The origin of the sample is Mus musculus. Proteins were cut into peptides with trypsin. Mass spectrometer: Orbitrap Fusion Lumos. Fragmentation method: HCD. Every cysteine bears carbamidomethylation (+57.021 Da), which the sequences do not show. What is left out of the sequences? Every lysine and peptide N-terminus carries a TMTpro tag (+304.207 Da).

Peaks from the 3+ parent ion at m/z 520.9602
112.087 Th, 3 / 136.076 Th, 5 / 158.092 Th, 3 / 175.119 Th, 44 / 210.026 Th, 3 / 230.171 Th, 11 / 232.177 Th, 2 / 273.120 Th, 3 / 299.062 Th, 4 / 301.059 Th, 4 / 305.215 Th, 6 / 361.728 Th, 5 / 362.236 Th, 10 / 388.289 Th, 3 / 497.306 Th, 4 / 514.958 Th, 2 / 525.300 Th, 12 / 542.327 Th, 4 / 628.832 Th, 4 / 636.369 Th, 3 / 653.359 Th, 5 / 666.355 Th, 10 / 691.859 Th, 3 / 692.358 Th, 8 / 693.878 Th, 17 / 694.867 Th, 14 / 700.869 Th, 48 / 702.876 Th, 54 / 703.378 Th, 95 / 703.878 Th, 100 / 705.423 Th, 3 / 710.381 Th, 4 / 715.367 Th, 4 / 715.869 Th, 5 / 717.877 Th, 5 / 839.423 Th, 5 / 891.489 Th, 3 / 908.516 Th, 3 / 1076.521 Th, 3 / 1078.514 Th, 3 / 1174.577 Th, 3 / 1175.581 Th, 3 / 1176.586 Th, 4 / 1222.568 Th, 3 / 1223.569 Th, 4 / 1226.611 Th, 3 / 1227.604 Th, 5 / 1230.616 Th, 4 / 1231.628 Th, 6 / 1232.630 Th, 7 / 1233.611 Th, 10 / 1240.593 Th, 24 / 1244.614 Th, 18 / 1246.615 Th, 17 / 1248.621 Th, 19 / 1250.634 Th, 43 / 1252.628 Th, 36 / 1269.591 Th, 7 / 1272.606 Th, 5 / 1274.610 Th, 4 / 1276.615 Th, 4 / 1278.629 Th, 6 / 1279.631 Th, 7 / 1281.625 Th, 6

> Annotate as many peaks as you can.
- y1 +R, 175.119
- y3^2 +KD, 361.728
- y5 +GE, 908.516
- b1 +G, 362.236
- b2 +Y, 525.300
- b3 +Q, 653.359
- b4 +G, 710.381
- b5 +E, 839.423
- b6^2 +K, 636.369
- b7^2 +D, 693.878
- y1-NH3, 158.092
- y2-NH3, 273.120
- y3-NH3, 705.423
- y5-NH3, 891.489
- a2, 497.306
- parent-H2O^3, 514.958
- imm R-NH3, 112.087
- imm Y, 136.076
- tag ion, 305.215

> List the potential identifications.
GYQGEKDR (prob. 99%)

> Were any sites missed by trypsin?
Cleavage did not occur after K6; the total is 1.